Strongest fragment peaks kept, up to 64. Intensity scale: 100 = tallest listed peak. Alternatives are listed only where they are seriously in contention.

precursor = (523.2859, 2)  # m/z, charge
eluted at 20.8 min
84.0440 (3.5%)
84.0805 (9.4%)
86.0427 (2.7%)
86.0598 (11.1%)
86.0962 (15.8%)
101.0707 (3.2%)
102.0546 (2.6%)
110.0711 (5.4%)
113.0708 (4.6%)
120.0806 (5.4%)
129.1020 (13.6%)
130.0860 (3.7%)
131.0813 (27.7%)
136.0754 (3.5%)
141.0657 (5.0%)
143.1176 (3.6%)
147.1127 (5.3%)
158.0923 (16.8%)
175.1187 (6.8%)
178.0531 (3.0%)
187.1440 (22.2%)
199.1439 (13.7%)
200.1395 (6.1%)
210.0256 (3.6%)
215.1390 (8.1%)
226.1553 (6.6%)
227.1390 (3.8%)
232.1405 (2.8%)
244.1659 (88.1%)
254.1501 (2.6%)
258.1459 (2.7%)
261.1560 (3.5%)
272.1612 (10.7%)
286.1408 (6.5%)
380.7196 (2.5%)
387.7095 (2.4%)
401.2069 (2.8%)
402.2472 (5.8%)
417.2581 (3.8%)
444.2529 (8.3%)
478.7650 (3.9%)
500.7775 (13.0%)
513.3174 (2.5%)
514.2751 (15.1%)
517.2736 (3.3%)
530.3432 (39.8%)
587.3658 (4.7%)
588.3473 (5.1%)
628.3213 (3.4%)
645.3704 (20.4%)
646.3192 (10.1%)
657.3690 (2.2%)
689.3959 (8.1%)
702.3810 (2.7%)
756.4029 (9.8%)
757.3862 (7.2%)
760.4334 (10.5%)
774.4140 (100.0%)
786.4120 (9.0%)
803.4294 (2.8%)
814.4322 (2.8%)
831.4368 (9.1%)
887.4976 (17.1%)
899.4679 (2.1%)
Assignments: 147.1127 y1 +K, 261.1560 y2 +N, 417.2581 y3 +R, 530.3432 y4 +L, 645.3704 y5 +D, 774.4140 y6 +E, 387.7095 y6++, 887.4976 y7 +I, 444.2529 y7++, 272.1612 b2 +[+57.0215]-TI, 401.2069 b3 +E, 899.4679 b7, 129.1020 y1-H2O, 130.0860 y1-NH3, 513.3174 y4-NH3, 756.4029 y6-H2O, 757.3862 y6-NH3, 254.1501 b2-H2O, 131.0813 a1, 244.1659 a2, 84.0440 imm(E-H2O), 84.0805 imm(K-NH3), 86.0962 imm(L/I), 102.0546 imm(E)
Candidate: [+57.0215]-TIEDLRNK, probability 0.80
Neutral mass: 1044.557 Da

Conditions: Sample from Mus musculus. Sample conditions: material: keratinocytes; genotype: Cre-inducible TurboID-MAP3K1 transgenic. Proteins were proteolysed with trypsin. Which instrument and fragmentation? Orbitrap Eclipse and HCD.